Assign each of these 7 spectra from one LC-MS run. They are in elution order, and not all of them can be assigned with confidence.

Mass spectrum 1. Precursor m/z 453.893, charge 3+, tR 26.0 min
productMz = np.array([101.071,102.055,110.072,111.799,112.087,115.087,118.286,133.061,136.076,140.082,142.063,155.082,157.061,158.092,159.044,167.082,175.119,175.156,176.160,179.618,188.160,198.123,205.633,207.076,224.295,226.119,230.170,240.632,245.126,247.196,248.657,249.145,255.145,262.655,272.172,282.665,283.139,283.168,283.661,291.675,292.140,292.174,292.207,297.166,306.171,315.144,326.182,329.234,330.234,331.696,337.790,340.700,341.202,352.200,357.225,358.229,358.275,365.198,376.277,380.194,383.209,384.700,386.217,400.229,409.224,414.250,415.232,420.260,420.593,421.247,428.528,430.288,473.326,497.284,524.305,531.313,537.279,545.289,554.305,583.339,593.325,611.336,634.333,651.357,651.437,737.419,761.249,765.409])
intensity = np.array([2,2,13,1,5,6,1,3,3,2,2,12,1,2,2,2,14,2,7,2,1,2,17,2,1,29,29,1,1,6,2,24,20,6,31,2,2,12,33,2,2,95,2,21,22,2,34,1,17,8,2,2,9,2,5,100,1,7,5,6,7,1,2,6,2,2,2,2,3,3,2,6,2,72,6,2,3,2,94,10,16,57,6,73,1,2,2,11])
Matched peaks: {"y1": 175.12, "y2": 272.17, "y3": 400.23, "y4": 497.28, "y4++": 249.15, "y5": 554.31, "y6": 651.36, "y6++": 326.18, "b1": 358.23, "y1-NH3": 158.09, "y2-NH3": 255.15, "y4-NH3++": 240.63, "y5-NH3": 537.28, "y6-NH3": 634.33, "b3-H3PO4": 524.31, "b4-H3PO4": 611.34, "b6-H3PO4": 765.41, "a1": 330.23, "internal-PG": 155.08, "internal-PQ-CO": 198.12, "internal-PQ": 226.12, "internal-GPQ": 283.14, "internal-PGPQ": 380.19, "Imm-Q": 101.07, "Imm-R-NH3": 112.09, "tag ion": 230.17}
Sequence: (tmt)-QPS(ph)SPGPQPR
Posterior probability: 0.80
Next best: (tmt)-QPSS(ph)PGPQPR, 0.15

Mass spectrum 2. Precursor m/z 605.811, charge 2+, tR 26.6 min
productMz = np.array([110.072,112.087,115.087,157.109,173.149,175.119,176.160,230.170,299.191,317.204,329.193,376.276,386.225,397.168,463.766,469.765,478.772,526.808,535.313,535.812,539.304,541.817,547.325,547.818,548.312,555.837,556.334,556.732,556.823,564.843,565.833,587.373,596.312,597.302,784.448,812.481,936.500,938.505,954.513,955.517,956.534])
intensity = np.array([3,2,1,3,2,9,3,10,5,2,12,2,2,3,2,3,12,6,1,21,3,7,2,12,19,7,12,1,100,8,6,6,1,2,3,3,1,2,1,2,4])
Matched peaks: {"y1": 175.12, "y3": 329.19, "b1": 397.17, "y1-H2O": 157.11, "b2-H3PO4": 386.23, "b5-H3PO4": 784.45, "b7-H3PO4++": 469.77, "prec-H3PO4++": 556.82, "prec-NH3++": 597.30, "Imm-R-NH3": 112.09, "tag ion": 230.17}
Sequence: (tmt)-S(ph)SLREPGR
Posterior probability: 0.75
Next best: (tmt)-SS(ph)LREPGR, 0.20

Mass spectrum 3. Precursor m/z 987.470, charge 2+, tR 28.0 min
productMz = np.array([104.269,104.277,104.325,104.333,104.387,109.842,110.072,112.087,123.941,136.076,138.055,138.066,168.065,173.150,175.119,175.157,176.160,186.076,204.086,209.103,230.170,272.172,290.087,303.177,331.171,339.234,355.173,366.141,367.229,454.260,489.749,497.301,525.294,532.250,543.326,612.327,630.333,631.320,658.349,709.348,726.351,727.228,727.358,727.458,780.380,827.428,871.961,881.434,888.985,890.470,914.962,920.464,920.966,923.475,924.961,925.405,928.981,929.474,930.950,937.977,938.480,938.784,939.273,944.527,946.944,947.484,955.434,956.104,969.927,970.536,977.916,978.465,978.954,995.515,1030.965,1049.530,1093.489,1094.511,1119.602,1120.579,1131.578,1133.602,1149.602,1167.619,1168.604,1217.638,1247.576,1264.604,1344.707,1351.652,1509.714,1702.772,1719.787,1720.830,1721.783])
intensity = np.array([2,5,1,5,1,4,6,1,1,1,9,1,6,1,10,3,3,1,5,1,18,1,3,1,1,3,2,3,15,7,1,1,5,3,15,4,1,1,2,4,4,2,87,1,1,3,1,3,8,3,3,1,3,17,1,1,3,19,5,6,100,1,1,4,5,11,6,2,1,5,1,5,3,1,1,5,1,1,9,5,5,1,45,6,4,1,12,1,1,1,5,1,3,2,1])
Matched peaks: {"y1": 175.12, "y8": 925.41, "y10": 1093.49, "y12": 1247.58, "b1": 367.23, "b2": 454.26, "b3": 525.29, "b4": 612.33, "b5": 727.36, "b7": 881.43, "b8": 978.47, "b8++": 489.75, "b9": 1049.53, "b12": 1344.71, "y3-H3PO4": 331.17, "y5-H3PO4": 532.25, "y6-H3PO4": 631.32, "y8-H3PO4": 827.43, "y10-H3PO4": 995.52, "y12-H3PO4": 1149.60, "y13-H3PO4": 1264.60, "y14-H3PO4": 1351.65, "y16-H3PO4": 1509.71, "b5-H2O": 709.35, "a1": 339.23, "a3": 497.30, "prec-H3PO4++": 938.48, "prec-NH3++": 978.95, "Imm-H": 110.07, "Imm-R-NH3": 112.09, "tag ion": 230.17}
Sequence: (tmt)-HSASDPGPAPVVNSS(ph)SR
Posterior probability: 0.45
Next best: (tmt)-HSASDPGPAPVVNSSS(ph)R, 0.40; (tmt)-HSASDPGPAPVVNS(ph)SSR, 0.15

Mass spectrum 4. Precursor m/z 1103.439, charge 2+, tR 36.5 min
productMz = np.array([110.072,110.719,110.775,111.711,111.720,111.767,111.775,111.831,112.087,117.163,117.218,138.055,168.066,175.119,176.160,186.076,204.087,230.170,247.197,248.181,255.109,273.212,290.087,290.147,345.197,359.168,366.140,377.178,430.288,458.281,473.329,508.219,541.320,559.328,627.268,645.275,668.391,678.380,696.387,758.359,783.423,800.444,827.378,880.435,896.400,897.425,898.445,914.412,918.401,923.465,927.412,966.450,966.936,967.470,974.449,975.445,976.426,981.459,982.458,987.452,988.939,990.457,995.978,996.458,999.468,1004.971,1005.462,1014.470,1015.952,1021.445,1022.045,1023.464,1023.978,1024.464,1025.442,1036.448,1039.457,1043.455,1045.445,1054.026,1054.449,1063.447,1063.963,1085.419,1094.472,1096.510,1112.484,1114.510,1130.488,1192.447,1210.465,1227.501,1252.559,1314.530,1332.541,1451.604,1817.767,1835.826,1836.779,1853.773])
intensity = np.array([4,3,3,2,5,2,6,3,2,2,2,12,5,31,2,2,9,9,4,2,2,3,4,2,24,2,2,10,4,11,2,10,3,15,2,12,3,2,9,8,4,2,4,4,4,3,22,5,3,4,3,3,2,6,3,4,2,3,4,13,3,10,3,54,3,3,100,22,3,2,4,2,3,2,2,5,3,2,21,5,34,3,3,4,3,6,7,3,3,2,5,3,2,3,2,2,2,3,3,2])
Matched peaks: {"y1": 175.12, "y2": 290.15, "y3": 377.18, "y4": 508.22, "y5": 645.28, "y6": 758.36, "b1": 345.20, "b2": 458.28, "b3": 559.33, "b4": 696.39, "b5": 783.42, "b6": 898.45, "y3-H2O": 359.17, "y5-H2O": 627.27, "y7-H3PO4": 827.38, "y8-H3PO4": 914.41, "y9-H3PO4": 1043.46, "y10-H3PO4": 1210.47, "b3-H2O": 541.32, "b4-H2O": 678.38, "b6-H2O": 880.44, "b7-H3PO4": 967.47, "b8-H3PO4": 1096.51, "a2": 430.29, "a4": 668.39, "prec-H3PO4++": 1054.45, "Imm-H": 110.07, "Imm-R-NH3": 112.09, "tag ion": 230.17}
Sequence: (tmt)-DLTHSDS(ph)ESS(ph)LHMSDR
Posterior probability: 0.90
Next best: (tmt)-DLTHSDS(ph)ES(ph)SLHMSDR, 0.05

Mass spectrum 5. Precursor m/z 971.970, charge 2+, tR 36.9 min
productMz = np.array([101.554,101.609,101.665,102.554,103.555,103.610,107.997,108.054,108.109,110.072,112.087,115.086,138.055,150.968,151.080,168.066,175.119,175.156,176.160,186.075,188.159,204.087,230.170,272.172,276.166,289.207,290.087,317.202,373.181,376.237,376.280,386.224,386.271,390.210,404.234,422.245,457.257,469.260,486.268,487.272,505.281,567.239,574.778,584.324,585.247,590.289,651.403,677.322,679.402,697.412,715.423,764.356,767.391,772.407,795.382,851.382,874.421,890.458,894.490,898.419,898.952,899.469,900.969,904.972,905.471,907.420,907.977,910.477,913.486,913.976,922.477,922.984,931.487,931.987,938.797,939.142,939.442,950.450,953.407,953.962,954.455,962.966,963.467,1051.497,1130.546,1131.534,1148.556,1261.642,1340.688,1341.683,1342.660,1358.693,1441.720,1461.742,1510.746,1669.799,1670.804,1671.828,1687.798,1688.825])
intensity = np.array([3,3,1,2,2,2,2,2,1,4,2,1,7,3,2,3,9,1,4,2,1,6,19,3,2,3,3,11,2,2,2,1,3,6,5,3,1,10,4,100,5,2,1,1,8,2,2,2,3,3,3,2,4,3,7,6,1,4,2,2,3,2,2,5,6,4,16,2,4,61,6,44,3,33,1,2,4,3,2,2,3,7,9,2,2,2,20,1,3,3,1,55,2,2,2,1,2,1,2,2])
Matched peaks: {"y1": 175.12, "y2": 276.17, "y3": 390.21, "y5": 590.29, "y6": 677.32, "y7": 764.36, "y8": 851.38, "y9": 950.45, "y10": 1051.50, "y11": 1148.56, "y11++": 574.78, "y12": 1261.64, "y13": 1358.69, "b1": 317.20, "b2": 404.23, "b3": 585.25, "b5": 795.38, "y3-NH3": 373.18, "y11-H2O": 1130.55, "y11-NH3": 1131.53, "y13-H2O": 1340.69, "y14-H3PO4": 1441.72, "b2-H2O": 386.22, "b3-H3PO4": 487.27, "b3-H2O": 567.24, "b4-H3PO4": 584.32, "b5-H3PO4": 697.41, "b6-H2O": 874.42, "a1": 289.21, "a2": 376.24, "a5": 767.39, "prec-H3PO4++": 922.98, "prec-H2O++": 962.97, "prec-NH3++": 963.47, "Imm-R-NH3": 112.09, "tag ion": 230.17, "y13-H2O isotope": 1341.68}
Sequence: (tmt)-SST(ph)PLPTVSSSAENTR
Posterior probability: 0.98
Next best: n/a

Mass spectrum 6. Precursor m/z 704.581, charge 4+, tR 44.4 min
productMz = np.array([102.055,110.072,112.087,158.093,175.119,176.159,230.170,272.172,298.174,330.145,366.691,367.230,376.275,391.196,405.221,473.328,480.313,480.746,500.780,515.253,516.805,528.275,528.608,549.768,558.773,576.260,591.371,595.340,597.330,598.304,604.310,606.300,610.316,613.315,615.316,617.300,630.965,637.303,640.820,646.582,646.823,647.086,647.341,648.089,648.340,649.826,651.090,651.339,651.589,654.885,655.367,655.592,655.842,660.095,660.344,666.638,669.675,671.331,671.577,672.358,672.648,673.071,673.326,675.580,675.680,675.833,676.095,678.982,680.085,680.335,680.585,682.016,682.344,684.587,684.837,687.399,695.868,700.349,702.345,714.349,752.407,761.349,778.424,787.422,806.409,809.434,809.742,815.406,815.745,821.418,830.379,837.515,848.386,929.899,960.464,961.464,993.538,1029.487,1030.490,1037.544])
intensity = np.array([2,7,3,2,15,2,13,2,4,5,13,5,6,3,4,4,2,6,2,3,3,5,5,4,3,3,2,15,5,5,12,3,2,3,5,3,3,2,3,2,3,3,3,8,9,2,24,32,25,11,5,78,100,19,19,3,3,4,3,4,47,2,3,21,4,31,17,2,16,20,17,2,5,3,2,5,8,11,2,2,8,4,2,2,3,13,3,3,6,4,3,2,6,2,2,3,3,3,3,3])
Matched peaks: {"y1": 175.12, "y3": 391.20, "y6++": 366.69, "y8++": 480.75, "b1": 367.23, "b2": 480.31, "b3": 595.34, "b3++": 298.17, "b5": 809.43, "b5++": 405.22, "b7": 1037.54, "b8++": 597.33, "y1-NH3": 158.09, "y7-NH3": 830.38, "y9-NH3": 1030.49, "y9-H2O++": 515.25, "y10-H3PO4++": 558.77, "y11-H3PO4++": 615.32, "b10-H3PO4++": 695.87, "b11-H3PO4++": 752.41, "prec-H3PO4++++": 680.09, "Imm-E": 102.06, "Imm-H": 110.07, "Imm-R-NH3": 112.09, "tag ion": 230.17, "prec-H3PO4++++ isotope": 680.34, "prec-H3PO4++++ 2nd isotope": 680.59}
Sequence: (tmt)-HLDVDLDRQS(ph)LS(ph)SIDRNASER
Posterior probability: 0.65
Next best: (tmt)-HLDVDLDRQS(ph)LSS(ph)IDRNASER, 0.30

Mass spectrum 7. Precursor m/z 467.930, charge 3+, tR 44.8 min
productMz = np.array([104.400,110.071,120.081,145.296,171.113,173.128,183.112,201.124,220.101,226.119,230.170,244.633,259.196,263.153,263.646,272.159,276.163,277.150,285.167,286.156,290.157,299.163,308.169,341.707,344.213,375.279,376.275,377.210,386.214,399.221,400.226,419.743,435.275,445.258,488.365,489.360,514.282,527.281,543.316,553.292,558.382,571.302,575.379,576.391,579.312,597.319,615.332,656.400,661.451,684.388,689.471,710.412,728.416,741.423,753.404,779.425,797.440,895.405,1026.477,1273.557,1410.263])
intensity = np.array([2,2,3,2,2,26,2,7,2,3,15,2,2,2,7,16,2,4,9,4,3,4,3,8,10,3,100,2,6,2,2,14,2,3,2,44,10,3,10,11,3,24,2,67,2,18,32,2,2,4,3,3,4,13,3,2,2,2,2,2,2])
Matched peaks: {"y1": 376.28, "y2": 489.36, "y3": 576.39, "y4": 689.47, "b1": 344.21, "b2": 445.26, "y3-H2O": 558.38, "b3-H3PO4": 514.28, "b4-H3PO4": 615.33, "b5-H3PO4": 728.42, "b6-H2O": 895.41, "prec-H3PO4+++": 435.28, "internal-LS-CO": 173.13, "internal-LS-H2O": 183.11, "internal-LS": 201.12, "tag ion": 230.17}
Sequence: (tmt)-NTS(ph)TLSLK(tmt)
Posterior probability: 0.90
Next best: (tmt)-NTST(ph)LSLK(tmt), 0.10

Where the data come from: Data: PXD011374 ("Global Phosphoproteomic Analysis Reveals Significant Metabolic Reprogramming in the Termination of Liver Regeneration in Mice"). Source species: Mus musculus. Liver lysed in 8 M urea, reduced, alkylated and trypsin-digested. Peptides TMT-labelled and pooled, fractionated by high-pH reverse-phase HPLC into 12 fractions, IMAC phosphopeptide enrichment, then LC-MS/MS on a Q Exactive Plus. Conditions of this sample: material: liver; extract: phosphopeptides (IMAC enrichment). The enzyme used for digestion was trypsin. Setup: Q Exactive Plus, HCD.